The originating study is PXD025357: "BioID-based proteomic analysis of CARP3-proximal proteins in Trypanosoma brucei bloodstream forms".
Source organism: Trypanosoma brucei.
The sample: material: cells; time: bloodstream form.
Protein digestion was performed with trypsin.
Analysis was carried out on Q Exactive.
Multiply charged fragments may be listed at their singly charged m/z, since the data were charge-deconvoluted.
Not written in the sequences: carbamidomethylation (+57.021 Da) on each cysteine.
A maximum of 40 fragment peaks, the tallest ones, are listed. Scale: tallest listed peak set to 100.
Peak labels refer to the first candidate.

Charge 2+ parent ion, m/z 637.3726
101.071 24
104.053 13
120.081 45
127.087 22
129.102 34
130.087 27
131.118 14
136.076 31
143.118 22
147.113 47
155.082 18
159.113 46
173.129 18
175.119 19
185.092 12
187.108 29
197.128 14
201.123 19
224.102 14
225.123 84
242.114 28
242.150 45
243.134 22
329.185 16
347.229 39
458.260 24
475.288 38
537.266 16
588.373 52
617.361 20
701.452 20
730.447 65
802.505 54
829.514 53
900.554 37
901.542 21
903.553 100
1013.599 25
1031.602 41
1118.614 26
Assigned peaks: y1 147.113; y3 347.229; y4 475.288; y5 588.373; y6 701.452; y7 802.505; y8 903.553; y9 1031.602; b2 243.134; y1-H2O 129.102; y1-NH3 130.087; y4-NH3 458.260; y9-H2O 1013.599; b2-H2O 225.123; int. SI-CO 173.129; int. SI 201.123; int. LQ 242.150; int. IQS 329.185; imm. Q 101.071
Suggested sequence: (ac)-SLQTTLIQSIK (confidence 0.99)
Elemental formula: C56H100N14O19; Calculated monoisotopic mass: 1272.7289 Da; Backbone bonds with an ion: 8 of 10; Observed mass: 1272.731 Da; Order not fixed by the main ion series: S1-L2, S9-I10